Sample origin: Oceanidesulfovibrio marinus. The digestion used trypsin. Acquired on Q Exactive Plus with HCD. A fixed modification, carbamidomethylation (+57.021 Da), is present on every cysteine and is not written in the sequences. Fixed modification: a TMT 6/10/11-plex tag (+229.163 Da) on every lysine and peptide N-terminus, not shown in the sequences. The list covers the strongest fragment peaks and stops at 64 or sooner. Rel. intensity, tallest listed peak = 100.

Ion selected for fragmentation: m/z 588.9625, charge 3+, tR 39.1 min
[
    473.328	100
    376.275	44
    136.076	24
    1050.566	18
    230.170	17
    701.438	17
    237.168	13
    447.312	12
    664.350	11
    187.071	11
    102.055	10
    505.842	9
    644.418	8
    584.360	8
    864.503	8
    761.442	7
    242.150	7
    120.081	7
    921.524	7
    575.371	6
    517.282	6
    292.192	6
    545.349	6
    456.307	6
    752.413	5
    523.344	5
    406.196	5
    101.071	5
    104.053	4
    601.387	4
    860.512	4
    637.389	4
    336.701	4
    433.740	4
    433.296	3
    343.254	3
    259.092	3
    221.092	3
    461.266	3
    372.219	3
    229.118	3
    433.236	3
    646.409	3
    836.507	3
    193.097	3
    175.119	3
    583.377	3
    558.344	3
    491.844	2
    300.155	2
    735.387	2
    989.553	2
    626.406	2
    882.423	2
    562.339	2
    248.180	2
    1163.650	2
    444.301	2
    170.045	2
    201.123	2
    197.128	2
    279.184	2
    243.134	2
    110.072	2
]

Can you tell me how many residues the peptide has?
Its length is 11 residues.

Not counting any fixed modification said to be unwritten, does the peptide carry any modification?
Yes, the following: oxidation on M5.

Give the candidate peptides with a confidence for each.
GTEFM[Oxidation]AMDNFK
Confidence: very high, 98%

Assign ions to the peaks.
{"376.275": "y1", "523.344": "y2", "637.389": "y3", "752.413": "y4", "517.282": "b3", "664.350": "b4", "882.423": "b6", "735.387": "y4-NH3", "102.055": "imm. E", "104.053": "imm. M", "120.081": "imm. F", "230.170": "intact tag"}
Another precursor seems to contribute: LTTVGYGELQPK/3 at m/z 588.68, with b2 444.301, y2 473.328, b3 545.349, y3 601.387, b4 644.418, b5 701.438, b6 864.503, b7 921.524, b8 1050.566, b9 1163.650